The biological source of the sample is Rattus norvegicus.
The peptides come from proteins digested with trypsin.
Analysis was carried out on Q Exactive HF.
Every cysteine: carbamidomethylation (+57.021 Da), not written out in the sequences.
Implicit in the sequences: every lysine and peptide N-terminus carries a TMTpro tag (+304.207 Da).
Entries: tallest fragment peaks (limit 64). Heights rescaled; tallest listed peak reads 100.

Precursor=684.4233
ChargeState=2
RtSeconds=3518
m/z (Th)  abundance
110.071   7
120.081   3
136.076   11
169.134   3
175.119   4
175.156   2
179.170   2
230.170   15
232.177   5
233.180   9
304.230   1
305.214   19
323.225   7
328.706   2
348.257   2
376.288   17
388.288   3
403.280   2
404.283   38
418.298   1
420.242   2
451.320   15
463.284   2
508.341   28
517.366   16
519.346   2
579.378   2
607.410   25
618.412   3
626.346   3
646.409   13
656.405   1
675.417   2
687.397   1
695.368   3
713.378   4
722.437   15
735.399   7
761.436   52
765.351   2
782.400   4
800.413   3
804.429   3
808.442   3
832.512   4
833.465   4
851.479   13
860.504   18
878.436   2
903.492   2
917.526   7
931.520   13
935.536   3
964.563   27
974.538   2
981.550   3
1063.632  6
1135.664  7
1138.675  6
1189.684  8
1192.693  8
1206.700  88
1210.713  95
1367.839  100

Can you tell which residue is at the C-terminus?
Lysine, K.

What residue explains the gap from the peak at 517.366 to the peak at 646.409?
The peaks are 129.043 apart, matching glutamate (E) with residue mass 129.043.

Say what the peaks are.
451.320 -> y1, 508.341 -> y2, 607.410 -> y3, 722.437 -> y4, 851.479 -> y5, 964.563 -> y6, 404.283 -> b1, 517.366 -> b2, 646.409 -> b3, 761.436 -> b4, 860.504 -> b5, 917.526 -> b6, 833.465 -> y5-H2O, 376.288 -> a1, 618.412 -> a3, 832.512 -> a5, 675.417 -> parent-H2O(2+), 1367.839 -> parent, 305.214 -> whole tag

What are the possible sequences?
VLEDVGK
Reliability: confident

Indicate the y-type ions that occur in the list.
y1, y2, y3, y4, y5 and y6.

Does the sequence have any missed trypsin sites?
Zero missed sites.

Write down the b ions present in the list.
b1, b2, b3, b4, b5 and b6.

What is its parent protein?
Protein kinase C and casein kinase substrate in neurons protein 1 (Pacsin1, Q9Z0W5), residues 209 to 215.